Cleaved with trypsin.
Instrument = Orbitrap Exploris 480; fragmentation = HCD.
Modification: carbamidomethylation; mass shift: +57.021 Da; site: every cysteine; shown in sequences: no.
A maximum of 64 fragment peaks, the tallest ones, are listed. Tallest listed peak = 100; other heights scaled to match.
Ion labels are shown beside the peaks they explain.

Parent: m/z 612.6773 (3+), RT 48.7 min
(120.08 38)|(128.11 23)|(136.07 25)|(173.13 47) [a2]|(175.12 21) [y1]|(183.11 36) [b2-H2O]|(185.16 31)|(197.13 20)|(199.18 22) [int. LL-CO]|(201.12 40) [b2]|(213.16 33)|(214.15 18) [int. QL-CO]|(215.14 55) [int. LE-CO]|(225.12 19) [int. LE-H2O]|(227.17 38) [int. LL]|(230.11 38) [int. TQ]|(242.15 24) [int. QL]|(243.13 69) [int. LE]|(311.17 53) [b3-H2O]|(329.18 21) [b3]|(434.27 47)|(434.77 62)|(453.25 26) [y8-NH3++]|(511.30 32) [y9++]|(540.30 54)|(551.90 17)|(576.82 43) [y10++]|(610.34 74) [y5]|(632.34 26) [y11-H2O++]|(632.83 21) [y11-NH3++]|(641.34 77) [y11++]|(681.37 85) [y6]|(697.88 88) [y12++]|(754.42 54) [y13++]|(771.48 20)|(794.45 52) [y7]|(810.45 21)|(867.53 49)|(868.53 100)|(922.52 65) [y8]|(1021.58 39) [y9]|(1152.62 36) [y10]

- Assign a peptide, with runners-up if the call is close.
  VTQLLEMVQLAHLANR, probability 0.99

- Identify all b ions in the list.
  b2 and b3.

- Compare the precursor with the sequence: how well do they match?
  Theoretical m/z 612.6769; mass error +0.7 ppm.

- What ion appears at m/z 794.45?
  The ion at m/z 794.45 is y7, corresponding to the last 7 residues (LAHLANR), charge 1+.